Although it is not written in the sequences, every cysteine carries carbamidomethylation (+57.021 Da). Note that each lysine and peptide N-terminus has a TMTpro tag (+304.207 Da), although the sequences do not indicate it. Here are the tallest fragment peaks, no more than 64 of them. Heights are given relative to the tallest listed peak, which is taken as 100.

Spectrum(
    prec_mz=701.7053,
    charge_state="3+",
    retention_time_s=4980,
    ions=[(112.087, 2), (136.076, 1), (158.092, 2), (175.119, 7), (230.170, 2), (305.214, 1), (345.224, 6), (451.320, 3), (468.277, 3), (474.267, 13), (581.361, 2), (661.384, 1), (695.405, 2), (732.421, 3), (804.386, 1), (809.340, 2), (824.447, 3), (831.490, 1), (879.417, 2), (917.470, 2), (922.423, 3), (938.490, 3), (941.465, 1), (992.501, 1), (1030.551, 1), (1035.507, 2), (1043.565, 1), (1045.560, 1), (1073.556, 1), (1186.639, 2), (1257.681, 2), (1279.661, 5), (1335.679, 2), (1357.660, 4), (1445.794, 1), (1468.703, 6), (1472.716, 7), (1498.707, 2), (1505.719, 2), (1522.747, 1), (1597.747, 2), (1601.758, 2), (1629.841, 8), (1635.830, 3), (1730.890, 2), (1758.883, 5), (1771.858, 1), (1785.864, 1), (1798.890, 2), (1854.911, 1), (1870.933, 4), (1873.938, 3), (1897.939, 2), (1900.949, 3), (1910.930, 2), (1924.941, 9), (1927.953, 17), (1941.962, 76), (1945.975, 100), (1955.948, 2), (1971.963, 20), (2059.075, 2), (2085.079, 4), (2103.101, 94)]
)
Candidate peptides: not identified
Neutral mass: 2102.094 Da

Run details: Species sampled: Rattus norvegicus. Recorded for this sample: material: hippocampus; time: aged (70 weeks old at start); tmt mix: ethanol gavage and water gavage rats; fraction: 22. For digestion, trypsin was used. Measured on Q Exactive HF.